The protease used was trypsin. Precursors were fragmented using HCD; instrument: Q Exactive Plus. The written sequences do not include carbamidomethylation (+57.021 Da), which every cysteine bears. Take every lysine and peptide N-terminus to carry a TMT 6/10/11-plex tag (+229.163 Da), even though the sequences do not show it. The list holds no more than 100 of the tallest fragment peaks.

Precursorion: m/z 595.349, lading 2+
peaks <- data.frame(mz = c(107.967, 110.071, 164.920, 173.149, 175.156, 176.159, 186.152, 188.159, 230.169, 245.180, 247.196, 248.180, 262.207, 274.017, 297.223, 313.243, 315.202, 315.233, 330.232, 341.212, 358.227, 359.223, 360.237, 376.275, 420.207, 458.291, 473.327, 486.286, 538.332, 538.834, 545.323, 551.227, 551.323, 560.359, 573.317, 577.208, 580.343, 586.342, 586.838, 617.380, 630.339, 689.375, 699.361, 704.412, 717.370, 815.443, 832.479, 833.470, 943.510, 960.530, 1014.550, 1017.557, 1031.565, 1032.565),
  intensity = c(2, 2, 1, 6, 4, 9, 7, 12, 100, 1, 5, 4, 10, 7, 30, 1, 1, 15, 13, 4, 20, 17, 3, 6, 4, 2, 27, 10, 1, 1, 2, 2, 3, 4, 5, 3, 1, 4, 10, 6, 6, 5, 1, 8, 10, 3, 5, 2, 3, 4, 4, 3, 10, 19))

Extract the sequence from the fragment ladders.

The precursor's neutral mass is 1188.683 Da, given m/z 595.349 and charge 2+.

For the y series, read from the C-terminus and start from water plus a proton (19.018):
y1 376.275: +357.257 = K(+229.16)
y2 473.327: +97.052 = P
y3 560.359: +87.032 = S
y4 617.380: +57.021 = G
y5 704.412: +87.032 = S
Last y ion to whole peptide (MH+): 485.28 = possibly Q + Q, after taking off the terminal +229.16

The b series is read from the N-terminus and starts from a proton (1.007):
b1 358.227: +357.220 = Q with the terminal +229.16
b2 486.286: +128.059 = Q
b3 573.317: +87.031 = S
b4 630.339: +57.022 = G
b5 717.370: +87.031 = S
(MH+ - H2O) less the final b ion: 454.31 = a gap consistent with K(+229.16) + P

Sequence matched: QQSGSPK (theoretical mass 1188.687 Da).

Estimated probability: 99%
Peaks accounted for:
y1	376.28
y2	473.33
y3	560.36
y4	617.38
y5	704.41
b1	358.23
b2	486.29
b3	573.32
b4	630.34
b5	717.37
y6-NH3	815.44
b5-H2O	699.36
a1	330.23
a2	458.29
a3	545.32
a5	689.38
precursor-H2O++	586.34
precursor-NH3++	586.84
cleaved tag	230.17